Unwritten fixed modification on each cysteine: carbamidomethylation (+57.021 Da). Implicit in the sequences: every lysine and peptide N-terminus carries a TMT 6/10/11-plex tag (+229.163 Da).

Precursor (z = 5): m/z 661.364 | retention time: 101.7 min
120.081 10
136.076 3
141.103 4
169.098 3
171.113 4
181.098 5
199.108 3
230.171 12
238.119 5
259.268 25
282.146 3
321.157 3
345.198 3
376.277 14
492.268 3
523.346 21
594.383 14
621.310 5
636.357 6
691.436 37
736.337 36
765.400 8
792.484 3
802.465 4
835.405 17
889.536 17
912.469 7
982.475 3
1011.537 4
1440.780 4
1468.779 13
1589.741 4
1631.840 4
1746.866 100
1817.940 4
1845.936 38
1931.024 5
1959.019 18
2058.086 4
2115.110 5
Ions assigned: {"120.081": "immonium F", "136.076": "immonium Y", "141.103": "PA-CO internal", "169.098": "PA internal", "171.113": "PT-CO internal", "181.098": "PT-H2O internal", "199.108": "PT internal", "230.171": "whole tag", "345.198": "b1", "376.277": "y1", "492.268": "b2", "523.346": "y2", "594.383": "y3", "621.310": "b3", "636.357": "KYD internal", "691.436": "y4", "736.337": "b4", "765.400": "EKYD internal", "792.484": "y5", "835.405": "b5", "889.536": "y6", "982.475": "b6", "1440.780": "a8", "1468.779": "b8", "1631.840": "b9", "1746.866": "b10", "1817.940": "a11", "1845.936": "b11", "1931.024": "a12", "1959.019": "b12", "2058.086": "b13", "2115.110": "b14"}
Matches: {"DFEDVFEKYDVIVGPTTPTPAFK": 0.99}
PTMs: only the fixed ones; Monoisotopic mass: 3301.7731 Da; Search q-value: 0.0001; Source protein: Glutamyl-tRNA(Gln) amidotransferase subunit A (gatA, O06491); Position in protein: 388-410; Protein's organism: Bacillus subtilis; Observed mass: 3301.784 Da; Stretches of unproven order: E7-K8, P15-T17

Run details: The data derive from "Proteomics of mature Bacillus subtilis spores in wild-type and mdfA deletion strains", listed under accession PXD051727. Species: Bacillus subtilis PY79. Recorded for this sample: strain: PY79; material: mature spores; extract: high pH reversed-phase peptide fraction; fraction: 5. The proteins were cleaved with trypsin. The instrument used was Orbitrap Fusion.